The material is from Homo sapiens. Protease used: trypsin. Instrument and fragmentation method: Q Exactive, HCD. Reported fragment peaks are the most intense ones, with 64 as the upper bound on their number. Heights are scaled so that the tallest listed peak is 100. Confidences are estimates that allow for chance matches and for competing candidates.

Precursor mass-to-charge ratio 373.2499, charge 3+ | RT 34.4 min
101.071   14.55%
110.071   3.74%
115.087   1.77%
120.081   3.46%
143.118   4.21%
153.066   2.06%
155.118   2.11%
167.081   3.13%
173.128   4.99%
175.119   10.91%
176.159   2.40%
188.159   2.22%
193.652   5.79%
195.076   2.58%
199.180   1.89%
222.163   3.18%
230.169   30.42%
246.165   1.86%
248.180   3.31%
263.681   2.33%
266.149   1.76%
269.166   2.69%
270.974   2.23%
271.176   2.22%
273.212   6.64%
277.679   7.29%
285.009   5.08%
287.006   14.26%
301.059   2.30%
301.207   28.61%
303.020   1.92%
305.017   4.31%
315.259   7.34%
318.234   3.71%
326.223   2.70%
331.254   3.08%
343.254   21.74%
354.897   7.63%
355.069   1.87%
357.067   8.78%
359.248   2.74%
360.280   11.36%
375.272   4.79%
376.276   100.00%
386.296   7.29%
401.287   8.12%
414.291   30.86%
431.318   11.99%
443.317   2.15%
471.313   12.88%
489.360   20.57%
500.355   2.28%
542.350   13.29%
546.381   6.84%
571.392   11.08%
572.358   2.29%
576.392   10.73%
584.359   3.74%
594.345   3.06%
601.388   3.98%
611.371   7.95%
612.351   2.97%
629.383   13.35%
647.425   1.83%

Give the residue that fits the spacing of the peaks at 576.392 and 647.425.
The observed gap, 71.033, agrees with the residue mass of alanine (A), 71.037.

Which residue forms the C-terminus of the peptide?
K = lysine.

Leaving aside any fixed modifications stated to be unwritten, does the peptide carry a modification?
Yes. Mods: a TMT 6/10/11-plex tag on the N-terminus and a TMT 6/10/11-plex tag on K7.

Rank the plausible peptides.
1) [TMT6plex]-LGAASLK[TMT6plex] (good, 95%)

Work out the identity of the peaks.
376.276 = y1; 489.360 = y2; 576.392 = y3; 647.425 = y4; 343.254 = b1; 471.313 = b3; 542.350 = b4; 629.383 = b5; 359.248 = y1-NH3; 611.371 = b5-H2O; 315.259 = a1; 443.317 = a3; 601.388 = a5; 230.169 = whole tag